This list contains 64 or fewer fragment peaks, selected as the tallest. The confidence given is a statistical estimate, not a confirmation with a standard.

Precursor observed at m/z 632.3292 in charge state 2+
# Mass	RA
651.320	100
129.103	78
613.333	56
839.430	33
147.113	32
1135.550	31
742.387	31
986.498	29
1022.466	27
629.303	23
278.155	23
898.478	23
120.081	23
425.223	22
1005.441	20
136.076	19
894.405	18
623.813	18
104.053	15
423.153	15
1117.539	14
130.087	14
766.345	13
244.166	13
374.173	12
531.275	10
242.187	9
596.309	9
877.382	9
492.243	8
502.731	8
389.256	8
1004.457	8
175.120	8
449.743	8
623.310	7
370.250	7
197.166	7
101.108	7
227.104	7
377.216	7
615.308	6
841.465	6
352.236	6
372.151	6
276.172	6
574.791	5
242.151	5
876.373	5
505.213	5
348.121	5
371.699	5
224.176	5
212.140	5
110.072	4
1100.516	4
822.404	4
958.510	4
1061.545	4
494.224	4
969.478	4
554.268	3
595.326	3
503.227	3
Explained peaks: 101.108 -> a1 | 104.053 -> M immonium | 120.081 -> F immonium | 129.103 -> y1-H2O | 130.087 -> y1-NH3 | 147.113 -> y1 | 224.176 -> b2-H2O | 227.104 -> internal-PE | 242.151 -> internal-LQ | 242.187 -> b2 | 278.155 -> y2 | 352.236 -> b3-H2O | 370.250 -> b3 | 372.151 -> internal-QQD | 374.173 -> internal-PEF | 425.223 -> y3 | 502.731 -> y8-H2O++ | 503.227 -> y8-NH3++ | 505.213 -> internal-PEFM | 554.268 -> y4 | 595.326 -> b5-H2O | 596.309 -> b5-NH3 | 613.333 -> b5 | 623.813 -> prec-NH3++ | 651.320 -> y5 | 766.345 -> y6 | 822.404 -> b7-NH3 | 839.430 -> b7 | 877.382 -> y7-NH3 | 894.405 -> y7 | 969.478 -> b8-NH3 | 986.498 -> b8 | 1004.457 -> y8-H2O | 1005.441 -> y8-NH3 | 1022.466 -> y8 | 1100.516 -> b9-NH3 | 1117.539 -> b9 | 1135.550 -> y9
Top candidate: KLQQDPEFMK
Estimated probability: 99%
Theoretical neutral mass: 1262.6329 Da
Precursor error: +8.6 ppm
Explained intensity: 74%
Bonds covered: 9 of 9
Protein: Cytochrome c nitrite reductase subunit NrfA (nrfA, Q72EF3)
Position in protein: 486-495
Organism: Nitratidesulfovibrio vulgaris
Measured neutral mass: 1262.644 Da
Probable second peptide in the scan: DSYGVLHDTTR (2+, m/z 632.31): 175.120 -> y1 | 377.216 -> y3 | 423.153 -> b4 | 492.243 -> y4 | 629.303 -> y5 | 742.387 -> y6 | 898.478 -> y8 | 1061.545 -> y9

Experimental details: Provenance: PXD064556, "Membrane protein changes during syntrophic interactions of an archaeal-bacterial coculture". The study's record names Nitratidesulfovibrio vulgaris str. Hildenborough and Methanococcus maripaludis S2. Recorded for this sample: material: whole cells; medium: CCMA medium, anaerobic, 37 °C; time: stationary phase. Proteins were subjected to digestion with trypsin. Which instrument and fragmentation? Orbitrap Exploris 480 and HCD.